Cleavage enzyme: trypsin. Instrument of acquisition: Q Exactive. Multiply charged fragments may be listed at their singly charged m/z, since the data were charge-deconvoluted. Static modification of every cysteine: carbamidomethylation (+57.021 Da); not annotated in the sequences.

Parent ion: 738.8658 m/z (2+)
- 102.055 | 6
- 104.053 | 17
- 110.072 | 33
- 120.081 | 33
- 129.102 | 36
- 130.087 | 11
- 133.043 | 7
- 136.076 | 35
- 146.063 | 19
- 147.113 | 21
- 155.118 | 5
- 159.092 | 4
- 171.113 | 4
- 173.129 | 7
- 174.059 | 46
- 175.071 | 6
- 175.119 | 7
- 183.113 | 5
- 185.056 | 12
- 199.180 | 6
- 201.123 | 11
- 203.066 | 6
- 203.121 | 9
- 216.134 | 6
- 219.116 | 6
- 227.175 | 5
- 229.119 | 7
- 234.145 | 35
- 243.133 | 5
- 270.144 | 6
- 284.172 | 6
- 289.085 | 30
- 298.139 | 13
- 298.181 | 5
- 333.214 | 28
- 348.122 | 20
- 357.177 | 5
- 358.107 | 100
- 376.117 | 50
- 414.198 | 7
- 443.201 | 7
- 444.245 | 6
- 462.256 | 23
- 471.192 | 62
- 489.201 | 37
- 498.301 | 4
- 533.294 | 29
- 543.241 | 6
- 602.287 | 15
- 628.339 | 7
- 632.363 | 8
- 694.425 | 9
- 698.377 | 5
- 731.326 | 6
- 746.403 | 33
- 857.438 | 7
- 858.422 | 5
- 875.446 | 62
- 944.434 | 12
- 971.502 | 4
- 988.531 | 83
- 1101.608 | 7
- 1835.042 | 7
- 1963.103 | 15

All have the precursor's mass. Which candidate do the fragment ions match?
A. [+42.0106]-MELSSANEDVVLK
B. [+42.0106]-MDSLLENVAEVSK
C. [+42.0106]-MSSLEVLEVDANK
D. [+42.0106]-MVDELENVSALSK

Answer: B
Series b and y, matched ions: 3 for A, 17 for B, 4 for C and 3 for D.

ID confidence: 0.99
Assignments: [(102.06, "imm. E"), (104.05, "imm. M"), (129.10, "y1-H2O"), (130.09, "y1-NH3"), (146.06, "a1"), (147.11, "y1"), (171.11, "VA internal"), (173.13, "SL-CO internal"), (174.06, "b1"), (175.07, "DS-CO internal"), (183.11, "SL-H2O internal"), (185.06, "DS-H2O internal"), (199.18, "LL-CO internal"), (201.12, "SL internal"), (203.07, "DS internal"), (216.13, "y2-H2O"), (227.18, "LL internal"), (229.12, "EV internal"), (234.15, "y2"), (243.13, "LE internal"), (289.09, "b2"), (333.21, "y3"), (348.12, "a3"), (357.18, "LEN internal"), (358.11, "b3-H2O"), (376.12, "b3"), (414.20, "ENVA internal"), (444.25, "y4-H2O"), (462.26, "y4"), (471.19, "b4-H2O"), (489.20, "b4"), (533.29, "y5"), (602.29, "b5"), (632.36, "y6"), (731.33, "b6"), (746.40, "y7"), (857.44, "y8-H2O"), (858.42, "y8-NH3"), (875.45, "y8"), (944.43, "b8"), (971.50, "y9-NH3"), (988.53, "y9"), (1101.61, "y10")]